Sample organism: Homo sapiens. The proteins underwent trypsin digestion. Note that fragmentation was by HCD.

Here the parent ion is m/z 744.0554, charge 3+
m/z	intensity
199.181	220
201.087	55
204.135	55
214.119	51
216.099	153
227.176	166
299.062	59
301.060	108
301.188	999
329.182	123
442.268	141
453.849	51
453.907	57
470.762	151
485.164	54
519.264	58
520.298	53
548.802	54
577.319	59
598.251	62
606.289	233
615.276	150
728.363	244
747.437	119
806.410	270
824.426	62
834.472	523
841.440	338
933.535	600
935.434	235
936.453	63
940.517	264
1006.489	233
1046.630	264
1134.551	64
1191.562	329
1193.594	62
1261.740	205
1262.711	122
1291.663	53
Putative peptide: NGSGN[Deamidated]AIIIVVGGAAESLSSMPGK
Assignment confidence: 50%
Other possibilities: N[Deamidated]GSGNAIIIVVGGAAESLSSMPGK (45%)
The peaks do not settle the modification site.
Measured neutral mass: 2229.144 Da
Interpreted peaks, taking the likeliest candidate: 199.181 (int(II-CO)) | 201.087 (int(AE)) | 204.135 (y2) | 214.119 (int(VGG)) | 227.176 (int(II)) | 301.188 (y3) | 485.164 (b6-NH3) | 519.264 (y5) | 598.251 (b7-NH3) | 606.289 (y6) | 615.276 (b7) | 728.363 (b8) | 806.410 (y8) | 824.426 (b9-NH3) | 841.440 (b9) | 935.434 (y9) | 940.517 (b10) | 1006.489 (y10) | 1134.551 (y12) | 1191.562 (y13)